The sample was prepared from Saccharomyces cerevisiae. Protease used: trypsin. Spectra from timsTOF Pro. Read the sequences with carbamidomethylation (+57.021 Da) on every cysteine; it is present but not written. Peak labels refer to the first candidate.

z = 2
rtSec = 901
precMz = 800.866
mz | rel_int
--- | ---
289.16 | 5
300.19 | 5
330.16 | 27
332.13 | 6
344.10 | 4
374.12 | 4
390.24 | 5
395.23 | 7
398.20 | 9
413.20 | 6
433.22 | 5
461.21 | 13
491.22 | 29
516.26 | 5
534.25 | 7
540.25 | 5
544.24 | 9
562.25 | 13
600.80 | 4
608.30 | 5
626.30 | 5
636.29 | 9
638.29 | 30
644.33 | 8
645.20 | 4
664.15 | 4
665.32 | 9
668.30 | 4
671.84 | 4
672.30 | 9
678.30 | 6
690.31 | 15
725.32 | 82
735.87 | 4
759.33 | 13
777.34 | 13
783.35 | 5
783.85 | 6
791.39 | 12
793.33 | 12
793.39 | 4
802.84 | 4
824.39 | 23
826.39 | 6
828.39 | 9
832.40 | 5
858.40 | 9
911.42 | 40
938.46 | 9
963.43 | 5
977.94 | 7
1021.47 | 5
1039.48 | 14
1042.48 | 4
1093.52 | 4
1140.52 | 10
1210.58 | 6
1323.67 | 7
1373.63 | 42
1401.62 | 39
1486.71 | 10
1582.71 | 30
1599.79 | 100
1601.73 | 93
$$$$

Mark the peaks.
ion	m/z
y2	289.16
y4	491.22
y5	638.29
y6	725.32
y7	824.39
y8	911.42
y9	1039.48
y10	1140.52
y11^2	636.29
b3	330.16
b4	461.21
b5	562.25
b6	690.31
b7	777.34
b9	963.43
y9-H2O	1021.47
b5-H2O	544.24
b6-H2O	672.30
b7-H2O	759.33
b8-H2O	858.40
a5	534.25

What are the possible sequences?
SLEMTQSVSFSDNR
Match confidence: 99%

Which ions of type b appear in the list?
b3, b4, b5, b6, b7 and b9.

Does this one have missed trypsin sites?
No, none.